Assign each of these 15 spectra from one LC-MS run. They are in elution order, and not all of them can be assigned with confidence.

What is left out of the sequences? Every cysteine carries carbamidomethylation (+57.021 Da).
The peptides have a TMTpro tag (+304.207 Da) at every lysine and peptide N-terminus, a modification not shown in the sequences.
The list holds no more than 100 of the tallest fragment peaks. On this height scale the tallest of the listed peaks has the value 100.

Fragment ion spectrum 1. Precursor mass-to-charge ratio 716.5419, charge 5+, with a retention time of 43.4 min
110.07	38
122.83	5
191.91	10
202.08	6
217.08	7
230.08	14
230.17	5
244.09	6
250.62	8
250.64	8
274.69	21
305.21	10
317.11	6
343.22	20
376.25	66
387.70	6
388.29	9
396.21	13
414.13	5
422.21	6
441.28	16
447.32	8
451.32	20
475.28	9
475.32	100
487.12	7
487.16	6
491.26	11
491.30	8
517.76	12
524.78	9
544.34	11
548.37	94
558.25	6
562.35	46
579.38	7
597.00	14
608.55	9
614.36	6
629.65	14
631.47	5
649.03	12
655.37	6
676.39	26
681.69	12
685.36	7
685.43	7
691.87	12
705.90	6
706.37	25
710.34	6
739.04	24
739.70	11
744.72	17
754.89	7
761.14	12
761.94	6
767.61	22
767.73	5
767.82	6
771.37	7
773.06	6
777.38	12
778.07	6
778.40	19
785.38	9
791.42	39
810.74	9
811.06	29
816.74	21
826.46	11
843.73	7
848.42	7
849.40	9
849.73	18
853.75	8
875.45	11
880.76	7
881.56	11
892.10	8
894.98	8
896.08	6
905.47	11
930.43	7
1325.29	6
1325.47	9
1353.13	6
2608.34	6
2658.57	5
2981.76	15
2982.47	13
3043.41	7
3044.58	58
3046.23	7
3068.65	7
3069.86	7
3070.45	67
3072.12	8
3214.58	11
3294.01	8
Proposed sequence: AVSNDNEDTNGDGVHEITSRDS[+79.9663]PVHPK (moderate); else AVSNDNEDTNGDGVHEITS[+79.9663]RDSPVHPK (very low); else AVSNDNEDTNGDGVHEIT[+79.9663]SRDSPVHPK (very low)
The site of the modification is ambiguous.
Protein match: Jouberin (Ahi1, Q8K3E5); Neutral mass: 3577.673 Da
Peak assignments, taking the likeliest candidate:
  110.07 Imm-H
  202.08 internal SN
  217.08 internal DT
  230.08 internal ND
  244.09 internal NE
  274.69 y_2++
  305.21 tag ion
  317.11 internal SND
  343.22 y_3++
  376.25 b_1
  441.28 y_5++
  447.32 a_2
  451.32 y_1
  475.32 b_2
  524.78 y_6++
  544.34 b_3-H2O
  548.37 y_2
  562.35 b_3
  629.65 y_13+++
  676.39 b_4
  681.69 y_15+++
  685.43 y_3
  739.04 y_17+++
  761.94 y_11-H3PO4++
  791.42 b_5
  826.46 y_12-H3PO4++
  875.45 y_12++
  881.56 y_5
  894.98 y_13-H3PO4++
  905.47 b_6

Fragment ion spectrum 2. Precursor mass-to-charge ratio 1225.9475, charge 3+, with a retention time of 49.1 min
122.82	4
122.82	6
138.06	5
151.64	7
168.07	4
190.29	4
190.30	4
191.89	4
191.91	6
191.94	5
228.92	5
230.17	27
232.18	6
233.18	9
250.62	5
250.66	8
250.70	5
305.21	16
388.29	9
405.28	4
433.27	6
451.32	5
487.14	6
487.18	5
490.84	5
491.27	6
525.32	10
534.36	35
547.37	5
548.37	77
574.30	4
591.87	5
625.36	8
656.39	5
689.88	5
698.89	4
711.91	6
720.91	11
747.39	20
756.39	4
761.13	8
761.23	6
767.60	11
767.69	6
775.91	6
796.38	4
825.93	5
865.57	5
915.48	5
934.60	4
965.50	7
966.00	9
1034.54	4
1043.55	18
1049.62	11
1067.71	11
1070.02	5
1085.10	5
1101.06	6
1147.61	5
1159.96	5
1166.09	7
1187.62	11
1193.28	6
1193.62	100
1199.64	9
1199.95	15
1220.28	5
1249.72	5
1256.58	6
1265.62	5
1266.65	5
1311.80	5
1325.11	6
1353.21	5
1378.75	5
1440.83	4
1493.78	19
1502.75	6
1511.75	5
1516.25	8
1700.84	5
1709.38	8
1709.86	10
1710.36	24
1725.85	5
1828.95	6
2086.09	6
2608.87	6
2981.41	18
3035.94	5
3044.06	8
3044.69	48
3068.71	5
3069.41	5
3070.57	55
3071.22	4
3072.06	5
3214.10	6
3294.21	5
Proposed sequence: QKS[+79.9663]DAEEDGVTGSQDEEDSKPK (very high)
Intensity explained: 32%; Protein match: Calnexin (Canx, P35564); Neutral mass: 3674.821 Da; Residues whose order the peaks leave open: S3-D4, A5-D8, G9-D15
Peak assignments:
  305.21 tag ion
  405.28 a_1
  433.27 b_1
  451.32 y_1
  490.84 y_3++
  525.32 b_4-H3PO4++
  534.36 y_4++
  548.37 y_2
  574.30 b_4++
  591.87 y_5++
  625.36 b_6-H3PO4++
  656.39 y_6++
  689.88 b_7-H3PO4++
  711.91 y_7-H2O++
  720.91 y_7++
  747.39 b_8-H3PO4++
  775.91 b_9-H3PO4++
  796.38 b_8++
  865.57 b_2
  934.60 b_3-H3PO4
  1034.54 y_14-NH3++
  1049.62 b_4-H3PO4
  1067.71 y_4
  1147.61 b_4
  1193.28 precursor-H3PO4+++
  1220.28 precursor-NH3+++
  1249.72 b_6-H3PO4
  1311.80 y_6
  1378.75 b_7-H3PO4
  1440.83 y_7
  1493.78 b_8-H3PO4

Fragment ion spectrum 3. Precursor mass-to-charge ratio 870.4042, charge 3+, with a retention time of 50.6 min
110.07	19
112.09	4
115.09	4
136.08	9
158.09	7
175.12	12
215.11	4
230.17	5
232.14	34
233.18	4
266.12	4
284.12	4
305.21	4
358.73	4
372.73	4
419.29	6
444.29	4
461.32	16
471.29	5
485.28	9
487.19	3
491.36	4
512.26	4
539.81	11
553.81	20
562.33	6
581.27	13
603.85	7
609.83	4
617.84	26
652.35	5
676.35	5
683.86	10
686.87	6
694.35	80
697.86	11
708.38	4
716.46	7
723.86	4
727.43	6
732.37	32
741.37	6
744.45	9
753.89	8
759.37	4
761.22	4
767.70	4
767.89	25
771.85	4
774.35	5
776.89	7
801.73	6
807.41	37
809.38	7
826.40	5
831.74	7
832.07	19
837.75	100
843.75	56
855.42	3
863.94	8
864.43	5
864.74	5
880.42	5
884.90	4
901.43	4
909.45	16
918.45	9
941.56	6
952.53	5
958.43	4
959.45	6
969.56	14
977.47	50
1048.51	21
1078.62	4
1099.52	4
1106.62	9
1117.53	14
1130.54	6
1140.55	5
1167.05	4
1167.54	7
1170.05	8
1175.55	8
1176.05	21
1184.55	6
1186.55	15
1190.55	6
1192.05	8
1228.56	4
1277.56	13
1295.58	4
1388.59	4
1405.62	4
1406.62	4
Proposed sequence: RPWPQHQCS[+79.9663]APADLGYEGR (very high)
Intensity explained: 61%; Protein match: Protein phosphatase 1E (Ppm1e, Q80TL0); Neutral mass: 2608.191 Da; Residues whose order the peaks leave open: P2-W3, P4-Q5, G15-E17
Peak assignments:
  110.07 Imm-H
  112.09 Imm-R-NH3
  136.08 Imm-Y
  158.09 y_1-NH3
  175.12 y_1
  215.11 y_2-NH3
  232.14 y_2
  266.12 internal QH
  284.12 internal PAD
  305.21 tag ion
  372.73 b_3++
  461.32 b_1
  485.28 b_5++
  553.81 b_6++
  581.27 y_5
  617.84 b_7++
  676.35 y_6-H2O
  694.35 y_6
  697.86 b_8++
  716.46 a_3
  727.43 b_3-NH3
  732.37 b_9-H3PO4++
  744.45 b_3
  767.89 b_10-H3PO4++
  771.85 y_14-H3PO4++
  809.38 y_7
  837.75 precursor-H3PO4+++
  864.74 precursor-NH3+++
  880.42 y_8
  909.45 b_13-H3PO4++
  941.56 a_5
  952.53 b_5-NH3
  958.43 b_13++
  969.56 b_5
  977.47 y_9
  1048.51 y_10
  1078.62 a_6
  1106.62 b_6
  1117.53 y_11-H3PO4
  1140.55 b_17-H3PO4++
  1277.56 y_12-H3PO4
  1405.62 y_13-H3PO4
  1406.62 y_13-H3PO4 isotope

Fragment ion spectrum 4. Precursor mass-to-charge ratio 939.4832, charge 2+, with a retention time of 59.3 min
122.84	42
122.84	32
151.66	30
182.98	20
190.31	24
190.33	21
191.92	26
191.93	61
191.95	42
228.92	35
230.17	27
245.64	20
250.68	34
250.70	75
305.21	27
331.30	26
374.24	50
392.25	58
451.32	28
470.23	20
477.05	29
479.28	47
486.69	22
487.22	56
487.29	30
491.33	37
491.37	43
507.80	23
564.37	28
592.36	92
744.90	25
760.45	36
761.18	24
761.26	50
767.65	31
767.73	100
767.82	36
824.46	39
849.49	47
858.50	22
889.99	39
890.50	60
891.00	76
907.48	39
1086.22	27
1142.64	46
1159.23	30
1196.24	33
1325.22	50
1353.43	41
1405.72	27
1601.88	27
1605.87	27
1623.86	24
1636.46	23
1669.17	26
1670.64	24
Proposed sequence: SSLPPTS[+79.9663]PM[+15.9949]EK (high); else SSLPPT[+79.9663]SPM[+15.9949]EK (very low)
The site of the modification is ambiguous.
Intensity explained: 21%; Protein match: NHS-like protein 2 (Nhsl2, B1AXH1); Neutral mass: 1876.952 Da; Residues whose order the peaks leave open: P4-S7, P8-E10
Peak assignments, taking the likeliest candidate:
  305.21 tag ion
  392.25 b_1
  451.32 y_1
  479.28 b_2
  564.37 a_3
  592.36 b_3
  824.46 y_4
  890.50 precursor-H3PO4++
  891.00 precursor-H3PO4++ isotope

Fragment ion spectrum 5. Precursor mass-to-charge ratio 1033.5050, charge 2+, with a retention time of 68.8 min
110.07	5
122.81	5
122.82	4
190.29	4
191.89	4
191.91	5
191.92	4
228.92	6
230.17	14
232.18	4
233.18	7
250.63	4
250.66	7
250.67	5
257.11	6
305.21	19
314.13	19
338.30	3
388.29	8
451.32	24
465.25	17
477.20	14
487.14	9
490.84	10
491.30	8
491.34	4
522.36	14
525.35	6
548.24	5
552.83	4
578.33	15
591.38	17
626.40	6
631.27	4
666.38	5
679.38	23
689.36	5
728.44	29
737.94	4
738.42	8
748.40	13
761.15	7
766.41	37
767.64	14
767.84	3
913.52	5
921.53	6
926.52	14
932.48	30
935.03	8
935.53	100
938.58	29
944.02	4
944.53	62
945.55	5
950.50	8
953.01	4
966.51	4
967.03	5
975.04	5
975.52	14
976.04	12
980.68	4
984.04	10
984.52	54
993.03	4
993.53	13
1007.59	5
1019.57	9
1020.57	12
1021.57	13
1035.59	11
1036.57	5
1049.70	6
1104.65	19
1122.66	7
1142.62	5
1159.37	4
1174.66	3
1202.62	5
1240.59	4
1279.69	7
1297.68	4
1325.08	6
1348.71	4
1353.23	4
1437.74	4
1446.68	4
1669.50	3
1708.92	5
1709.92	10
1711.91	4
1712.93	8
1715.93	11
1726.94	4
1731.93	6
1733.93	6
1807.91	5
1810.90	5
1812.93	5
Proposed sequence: CLTSPS[+79.9663]PIHS[+79.9663]AK (high)
Intensity explained: 35%; Protein match: Isoform 11 of Dixin (Dixdc1, Q80Y83-11); Neutral mass: 2064.995 Da; Residues whose order the peaks leave open: P5-I8
Peak assignments:
  110.07 Imm-H
  305.21 tag ion
  451.32 y_1
  465.25 b_1
  522.36 y_2
  578.33 b_2
  591.38 y_3-H3PO4
  679.38 b_3
  689.36 y_3
  728.44 y_4-H3PO4
  738.42 a_4
  748.40 b_4-H2O
  766.41 b_4
  932.48 b_6-H3PO4
  938.58 y_6-H3PO4
  984.52 precursor-H3PO4++
  1142.62 b_8-H3PO4
  1202.62 y_8-H3PO4
  1240.59 b_8
  1279.69 b_9-H3PO4
  1446.68 b_10-H3PO4

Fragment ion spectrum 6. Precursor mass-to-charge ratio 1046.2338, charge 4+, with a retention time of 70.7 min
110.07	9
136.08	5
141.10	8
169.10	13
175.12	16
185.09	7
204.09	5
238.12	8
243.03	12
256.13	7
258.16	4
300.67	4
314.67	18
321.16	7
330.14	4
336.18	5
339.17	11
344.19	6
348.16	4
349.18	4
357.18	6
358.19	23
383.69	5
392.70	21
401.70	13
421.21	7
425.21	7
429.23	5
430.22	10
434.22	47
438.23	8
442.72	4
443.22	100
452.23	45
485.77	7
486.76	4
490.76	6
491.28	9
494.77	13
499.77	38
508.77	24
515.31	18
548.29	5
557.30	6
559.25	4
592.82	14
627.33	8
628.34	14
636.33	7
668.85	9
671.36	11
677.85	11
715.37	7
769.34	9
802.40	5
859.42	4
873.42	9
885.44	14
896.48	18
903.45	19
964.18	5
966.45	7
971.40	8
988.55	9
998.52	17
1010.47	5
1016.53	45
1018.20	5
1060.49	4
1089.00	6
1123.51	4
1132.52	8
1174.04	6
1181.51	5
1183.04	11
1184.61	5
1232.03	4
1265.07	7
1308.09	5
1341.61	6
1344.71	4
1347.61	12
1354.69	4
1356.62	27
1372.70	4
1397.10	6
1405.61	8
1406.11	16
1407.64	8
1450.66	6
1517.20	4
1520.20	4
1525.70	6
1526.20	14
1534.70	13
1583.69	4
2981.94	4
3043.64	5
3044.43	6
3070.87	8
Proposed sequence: GEHSSTLPASTPSYTSGTSPTSLSSLEEDSDSS[+79.9663]PSRR (moderate); else GEHSSTLPASTPSYTSGTSPTSLSSLEEDSDS[+79.9663]SPSRR (very low)
The site of the modification is ambiguous.
Protein match: Protein bassoon (Bsn, O88737); Neutral mass: 4180.906 Da
Peak assignments, taking the likeliest candidate:
  110.07 Imm-H
  136.08 Imm-Y
  141.10 internal PA-CO
  169.10 internal PA
  175.12 y_1
  185.09 internal PS
  238.12 internal PAS-H2O
  256.13 internal PAS
  258.16 y_4++
  314.67 b_3++
  330.14 internal PSY-H2O
  336.18 y_6-H3PO4++
  348.16 internal PSY
  349.18 b_4-H2O++
  357.18 internal PAST
  358.19 b_4++
  392.70 b_5-H2O++
  401.70 b_5++
  443.22 b_6-H2O++
  452.23 b_6++
  491.28 b_2
  499.77 b_7-H2O++
  508.77 b_7++
  515.31 y_4
  548.29 b_8-H2O++
  557.30 b_8++
  559.25 y_10-H3PO4++
  592.82 b_9++
  627.33 b_10-H2O++
  628.34 b_3
  636.33 b_10++
  671.36 y_6-H3PO4
  677.85 b_11-H2O++
  715.37 b_4
  769.34 y_6
  802.40 b_5
  873.42 y_8-H3PO4
  885.44 b_6-H2O
  903.45 b_6
  966.45 y_18-H3PO4++
  971.40 y_8
  988.55 a_7
  998.52 b_7-H2O
  1016.53 b_7
  1060.49 y_20-H3PO4++
  1089.00 y_21-H3PO4++
  1132.52 y_22-H3PO4++
  1181.51 y_22++
  1183.04 y_23-H3PO4++
  1184.61 b_9
  1232.03 y_23++
  1308.09 y_25-H3PO4++
  1344.71 a_11
  1354.69 b_11-H2O
  1356.62 y_26-H3PO4++
  1372.70 b_11
  1397.10 y_26-NH3++
  1405.61 y_26++
  1406.11 y_26++ isotope
  1450.66 y_28-H3PO4++
  1534.70 y_30-H3PO4++
  1583.69 y_30++

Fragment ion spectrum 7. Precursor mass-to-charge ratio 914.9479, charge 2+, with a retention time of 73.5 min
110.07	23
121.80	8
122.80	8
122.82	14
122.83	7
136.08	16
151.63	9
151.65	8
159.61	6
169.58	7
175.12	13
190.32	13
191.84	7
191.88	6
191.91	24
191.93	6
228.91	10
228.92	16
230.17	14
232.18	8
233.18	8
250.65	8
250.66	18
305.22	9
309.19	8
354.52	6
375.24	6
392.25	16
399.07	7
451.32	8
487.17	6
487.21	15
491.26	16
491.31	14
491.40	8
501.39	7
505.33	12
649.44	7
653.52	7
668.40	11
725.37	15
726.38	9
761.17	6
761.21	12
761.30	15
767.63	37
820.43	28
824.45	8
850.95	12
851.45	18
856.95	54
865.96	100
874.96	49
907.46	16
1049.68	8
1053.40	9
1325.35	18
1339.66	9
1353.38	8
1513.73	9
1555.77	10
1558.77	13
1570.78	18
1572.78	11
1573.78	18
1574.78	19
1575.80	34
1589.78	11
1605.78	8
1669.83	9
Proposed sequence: SLYSS[+79.9663]SPGGAYVTR (low); else SLYS[+79.9663]SSPGGAYVTR (very low); else SLYSSS[+79.9663]PGGAYVTR (very low)
The site of the modification is ambiguous.
Protein match: Vimentin (Vim, P20152); Neutral mass: 1827.881 Da
Peak assignments, taking the likeliest candidate:
  136.08 Imm-Y
  175.12 y_1
  305.22 tag ion
  375.24 y_3
  392.25 b_1
  505.33 b_2
  668.40 b_3
  820.43 y_8
  824.45 b_5-H3PO4
  865.96 precursor-H3PO4++
  907.46 y_9
  1339.66 y_13-H3PO4

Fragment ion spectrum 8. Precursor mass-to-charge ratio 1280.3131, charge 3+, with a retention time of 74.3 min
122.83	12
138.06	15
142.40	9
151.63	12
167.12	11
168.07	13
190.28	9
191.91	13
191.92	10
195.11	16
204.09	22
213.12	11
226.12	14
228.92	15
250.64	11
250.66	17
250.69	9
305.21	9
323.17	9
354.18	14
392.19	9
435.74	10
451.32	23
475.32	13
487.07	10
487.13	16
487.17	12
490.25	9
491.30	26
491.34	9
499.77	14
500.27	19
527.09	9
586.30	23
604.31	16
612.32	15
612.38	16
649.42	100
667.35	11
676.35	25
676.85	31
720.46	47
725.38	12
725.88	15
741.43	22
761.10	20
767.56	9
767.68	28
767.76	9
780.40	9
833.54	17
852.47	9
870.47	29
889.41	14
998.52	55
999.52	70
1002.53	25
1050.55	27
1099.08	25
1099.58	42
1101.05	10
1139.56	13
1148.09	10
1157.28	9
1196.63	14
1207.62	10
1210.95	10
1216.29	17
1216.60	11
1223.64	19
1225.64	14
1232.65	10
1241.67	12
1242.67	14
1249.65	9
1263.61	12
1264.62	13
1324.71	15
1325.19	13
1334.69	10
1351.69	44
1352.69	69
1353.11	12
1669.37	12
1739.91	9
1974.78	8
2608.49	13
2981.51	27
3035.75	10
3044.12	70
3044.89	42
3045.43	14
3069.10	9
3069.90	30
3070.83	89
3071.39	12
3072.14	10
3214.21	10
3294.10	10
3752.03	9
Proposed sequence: GLHEEQPQQPPPPPPQS[+79.9663]PEEGTTYIAPTK (low); else GLHEEQPQQPPPPPPQSPEEGTT[+79.9663]YIAPTK (very low); else GLHEEQPQQPPPPPPQSPEEGT[+79.9663]TYIAPTK (very low); else GLHEEQPQQPPPPPPQSPEEGTTY[+79.9663]IAPTK (very low)
The site of the modification is ambiguous.
Protein match: Mineralocorticoid receptor (Nr3c2, Q8VII8); Neutral mass: 3837.917 Da
Peak assignments, taking the likeliest candidate:
  305.21 tag ion
  323.17 internal QPP
  354.18 internal QPQ
  435.74 b_5++
  451.32 y_1
  475.32 b_2
  499.77 b_6++
  612.32 b_8++
  612.38 b_3
  649.42 y_3
  667.35 b_9-H2O++
  676.35 b_9++
  676.85 b_9++ isotope
  720.46 y_4
  741.43 b_4
  833.54 y_5
  870.47 b_5
  998.52 b_6
  1223.64 b_8
  1351.69 b_9
  1352.69 b_9 isotope
  1739.91 b_13

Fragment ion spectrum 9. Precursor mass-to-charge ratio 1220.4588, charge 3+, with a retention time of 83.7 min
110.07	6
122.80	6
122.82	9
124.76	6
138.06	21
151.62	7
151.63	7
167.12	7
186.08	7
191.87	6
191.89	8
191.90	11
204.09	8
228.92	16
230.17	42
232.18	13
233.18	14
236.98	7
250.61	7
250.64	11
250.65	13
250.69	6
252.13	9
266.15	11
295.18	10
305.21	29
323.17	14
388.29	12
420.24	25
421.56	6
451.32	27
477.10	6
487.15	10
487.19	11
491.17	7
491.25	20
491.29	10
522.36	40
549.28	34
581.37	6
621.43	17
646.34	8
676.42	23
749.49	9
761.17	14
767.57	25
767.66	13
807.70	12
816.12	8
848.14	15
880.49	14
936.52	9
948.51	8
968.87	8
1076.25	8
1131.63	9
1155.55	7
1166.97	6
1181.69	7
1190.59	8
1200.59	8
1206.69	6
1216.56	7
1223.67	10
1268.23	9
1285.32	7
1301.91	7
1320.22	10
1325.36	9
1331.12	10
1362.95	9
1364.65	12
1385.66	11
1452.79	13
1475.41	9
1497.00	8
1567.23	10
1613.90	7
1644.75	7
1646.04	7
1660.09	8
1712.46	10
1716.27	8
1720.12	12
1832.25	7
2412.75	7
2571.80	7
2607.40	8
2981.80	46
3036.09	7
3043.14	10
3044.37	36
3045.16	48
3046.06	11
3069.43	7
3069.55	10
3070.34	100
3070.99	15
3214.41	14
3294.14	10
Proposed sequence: no peptide assigned
Neutral mass: 3658.355 Da

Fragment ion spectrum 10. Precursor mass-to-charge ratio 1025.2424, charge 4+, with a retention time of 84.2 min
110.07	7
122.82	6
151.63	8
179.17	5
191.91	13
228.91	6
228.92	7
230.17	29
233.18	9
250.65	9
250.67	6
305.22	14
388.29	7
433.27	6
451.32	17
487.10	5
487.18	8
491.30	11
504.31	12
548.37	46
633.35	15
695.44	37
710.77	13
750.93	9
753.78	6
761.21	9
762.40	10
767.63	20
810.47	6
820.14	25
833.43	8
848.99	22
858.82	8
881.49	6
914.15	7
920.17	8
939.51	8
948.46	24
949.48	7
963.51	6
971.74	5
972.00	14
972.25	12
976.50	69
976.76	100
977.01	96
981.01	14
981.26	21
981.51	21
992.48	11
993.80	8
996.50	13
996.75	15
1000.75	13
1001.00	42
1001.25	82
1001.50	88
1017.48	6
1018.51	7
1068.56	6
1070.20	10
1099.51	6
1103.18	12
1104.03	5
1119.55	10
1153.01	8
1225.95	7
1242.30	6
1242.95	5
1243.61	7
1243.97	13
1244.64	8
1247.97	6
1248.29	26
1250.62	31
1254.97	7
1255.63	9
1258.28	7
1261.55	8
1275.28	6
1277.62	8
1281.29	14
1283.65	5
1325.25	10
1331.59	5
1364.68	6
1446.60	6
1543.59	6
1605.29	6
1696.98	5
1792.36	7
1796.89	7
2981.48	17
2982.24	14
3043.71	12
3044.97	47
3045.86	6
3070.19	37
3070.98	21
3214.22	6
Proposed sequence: GAAEEADS[+79.9663]EDS[+79.9663]DAEEKPVKQEDFPK (high)
Intensity explained: 29%; Protein match: Tuftelin-interacting protein 11 (Tfip11, Q9ERA6); Neutral mass: 4096.940 Da; Residues whose order the peaks leave open: G1-A2, S8-Q20
Peak assignments:
  305.22 tag ion
  433.27 b_2
  451.32 y_1
  504.31 b_3
  548.37 y_2
  633.35 b_4
  695.44 y_3
  762.40 b_5
  810.47 y_4
  833.43 b_6
  939.51 y_5
  948.46 b_7
  1000.75 precursor-H3PO4++++
  1001.00 precursor-H3PO4++++ isotope
  1001.25 precursor-H3PO4++++ 2nd isotope
  1001.50 precursor-H3PO4++++ 3rd isotope
  1017.48 b_8-H3PO4
  1153.01 b_16-H3PO4++
  1261.55 b_10-H3PO4
  1543.59 b_12-H3PO4

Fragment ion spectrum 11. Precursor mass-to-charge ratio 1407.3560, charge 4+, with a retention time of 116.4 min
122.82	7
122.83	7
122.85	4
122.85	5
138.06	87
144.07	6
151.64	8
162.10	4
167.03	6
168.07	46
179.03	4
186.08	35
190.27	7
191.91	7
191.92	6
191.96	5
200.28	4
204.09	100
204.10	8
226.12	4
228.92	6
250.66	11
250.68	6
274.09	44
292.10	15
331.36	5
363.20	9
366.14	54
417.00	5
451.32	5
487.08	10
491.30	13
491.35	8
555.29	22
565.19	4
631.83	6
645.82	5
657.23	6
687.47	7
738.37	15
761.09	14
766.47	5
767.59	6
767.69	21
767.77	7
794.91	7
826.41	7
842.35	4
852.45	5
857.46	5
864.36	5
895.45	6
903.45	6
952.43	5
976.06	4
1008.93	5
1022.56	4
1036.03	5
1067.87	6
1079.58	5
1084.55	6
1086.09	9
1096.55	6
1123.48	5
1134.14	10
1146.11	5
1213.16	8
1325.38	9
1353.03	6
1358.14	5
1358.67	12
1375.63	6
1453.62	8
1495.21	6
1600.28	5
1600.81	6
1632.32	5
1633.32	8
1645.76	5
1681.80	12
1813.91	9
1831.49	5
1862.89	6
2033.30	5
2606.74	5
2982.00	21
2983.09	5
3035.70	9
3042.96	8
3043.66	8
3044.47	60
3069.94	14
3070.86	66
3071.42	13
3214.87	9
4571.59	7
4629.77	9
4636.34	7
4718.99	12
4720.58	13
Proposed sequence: no confident match
Neutral mass: 5625.395 Da

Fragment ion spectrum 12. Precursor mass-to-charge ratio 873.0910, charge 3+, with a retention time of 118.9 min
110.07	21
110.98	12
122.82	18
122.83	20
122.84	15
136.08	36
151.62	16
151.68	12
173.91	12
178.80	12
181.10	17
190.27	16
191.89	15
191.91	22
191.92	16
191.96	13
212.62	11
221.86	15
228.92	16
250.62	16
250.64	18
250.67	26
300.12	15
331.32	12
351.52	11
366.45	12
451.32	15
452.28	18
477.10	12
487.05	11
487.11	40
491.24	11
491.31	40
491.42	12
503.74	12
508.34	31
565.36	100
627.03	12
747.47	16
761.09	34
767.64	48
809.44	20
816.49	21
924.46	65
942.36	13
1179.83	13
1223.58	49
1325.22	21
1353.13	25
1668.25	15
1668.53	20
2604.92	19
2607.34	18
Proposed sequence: FLEDDPSDPTYTSS[+79.9663]LGGK (moderate); else FLEDDPSDPTYTS[+79.9663]SLGGK (very low)
The site of the modification is ambiguous.
Neutral mass: 2616.251 Da
Peak assignments, taking the likeliest candidate:
  136.08 Imm-Y
  300.12 internal DPS
  451.32 y_1
  452.28 b_1
  491.31 y_2-NH3
  508.34 y_2
  565.36 b_2
  747.47 y_5-H3PO4
  809.44 b_4
  924.46 b_5
  1223.58 b_8

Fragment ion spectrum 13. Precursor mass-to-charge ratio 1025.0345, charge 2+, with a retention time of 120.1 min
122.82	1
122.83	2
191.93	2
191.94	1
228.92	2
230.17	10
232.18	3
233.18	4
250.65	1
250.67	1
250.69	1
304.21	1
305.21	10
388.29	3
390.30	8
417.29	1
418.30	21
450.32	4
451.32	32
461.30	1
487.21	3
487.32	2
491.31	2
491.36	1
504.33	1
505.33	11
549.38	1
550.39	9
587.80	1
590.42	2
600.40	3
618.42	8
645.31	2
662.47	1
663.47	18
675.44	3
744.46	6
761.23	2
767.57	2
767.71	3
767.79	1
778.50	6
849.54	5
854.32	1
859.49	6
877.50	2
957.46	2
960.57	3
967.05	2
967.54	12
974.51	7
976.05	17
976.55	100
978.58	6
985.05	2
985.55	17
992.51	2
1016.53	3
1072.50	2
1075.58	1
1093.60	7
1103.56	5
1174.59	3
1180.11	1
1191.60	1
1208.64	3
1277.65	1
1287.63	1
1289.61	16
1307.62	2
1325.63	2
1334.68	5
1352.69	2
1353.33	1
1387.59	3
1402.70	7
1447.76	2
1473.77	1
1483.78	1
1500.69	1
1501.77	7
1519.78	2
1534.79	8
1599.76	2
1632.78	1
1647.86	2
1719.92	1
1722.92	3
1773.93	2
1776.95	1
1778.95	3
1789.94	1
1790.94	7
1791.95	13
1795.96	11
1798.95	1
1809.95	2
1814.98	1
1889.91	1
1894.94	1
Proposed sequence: unassigned
Neutral mass: 2048.054 Da

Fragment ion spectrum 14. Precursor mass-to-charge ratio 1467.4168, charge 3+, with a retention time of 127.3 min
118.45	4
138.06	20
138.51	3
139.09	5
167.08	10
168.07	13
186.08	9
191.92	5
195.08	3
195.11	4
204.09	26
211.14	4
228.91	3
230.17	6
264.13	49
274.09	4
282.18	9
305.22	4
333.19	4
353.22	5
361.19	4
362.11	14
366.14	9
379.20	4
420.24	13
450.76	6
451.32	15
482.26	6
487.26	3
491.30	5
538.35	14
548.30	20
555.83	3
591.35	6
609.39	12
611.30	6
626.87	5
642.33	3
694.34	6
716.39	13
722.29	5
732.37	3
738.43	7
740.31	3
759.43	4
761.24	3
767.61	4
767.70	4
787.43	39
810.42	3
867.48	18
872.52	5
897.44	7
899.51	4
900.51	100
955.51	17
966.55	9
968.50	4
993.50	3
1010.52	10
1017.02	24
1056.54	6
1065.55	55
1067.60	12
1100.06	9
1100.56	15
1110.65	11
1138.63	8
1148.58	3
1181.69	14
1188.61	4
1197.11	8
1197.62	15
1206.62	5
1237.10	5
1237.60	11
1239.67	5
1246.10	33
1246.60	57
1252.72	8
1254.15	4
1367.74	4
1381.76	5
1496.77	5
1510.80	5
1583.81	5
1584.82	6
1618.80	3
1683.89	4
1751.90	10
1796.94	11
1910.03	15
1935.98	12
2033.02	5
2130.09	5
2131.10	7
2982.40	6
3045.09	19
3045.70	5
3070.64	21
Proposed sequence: no confident match
Neutral mass: 4399.229 Da

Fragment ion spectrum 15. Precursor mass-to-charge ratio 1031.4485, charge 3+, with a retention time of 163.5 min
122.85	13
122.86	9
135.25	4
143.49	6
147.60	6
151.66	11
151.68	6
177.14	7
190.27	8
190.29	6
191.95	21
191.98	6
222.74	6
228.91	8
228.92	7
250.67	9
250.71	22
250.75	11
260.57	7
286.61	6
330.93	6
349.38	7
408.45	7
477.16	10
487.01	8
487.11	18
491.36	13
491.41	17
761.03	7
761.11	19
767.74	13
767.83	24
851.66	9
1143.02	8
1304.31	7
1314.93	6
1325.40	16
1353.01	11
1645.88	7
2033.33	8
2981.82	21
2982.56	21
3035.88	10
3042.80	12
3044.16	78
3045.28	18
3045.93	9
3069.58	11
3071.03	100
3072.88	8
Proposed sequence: no confident match
Neutral mass: 3091.324 Da

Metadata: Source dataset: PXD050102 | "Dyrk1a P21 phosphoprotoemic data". This sample is of Mus musculus origin. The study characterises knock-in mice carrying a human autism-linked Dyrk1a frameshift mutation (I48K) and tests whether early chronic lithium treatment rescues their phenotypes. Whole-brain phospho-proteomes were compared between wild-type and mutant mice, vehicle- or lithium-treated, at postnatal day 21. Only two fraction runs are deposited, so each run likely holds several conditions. Sample details: material: whole brain; time: postnatal day 21; extract: phosphopeptide immunoaffinity enrichment. The proteins underwent trypsin digestion. Recorded with HCD fragmentation (instrument: Orbitrap Fusion).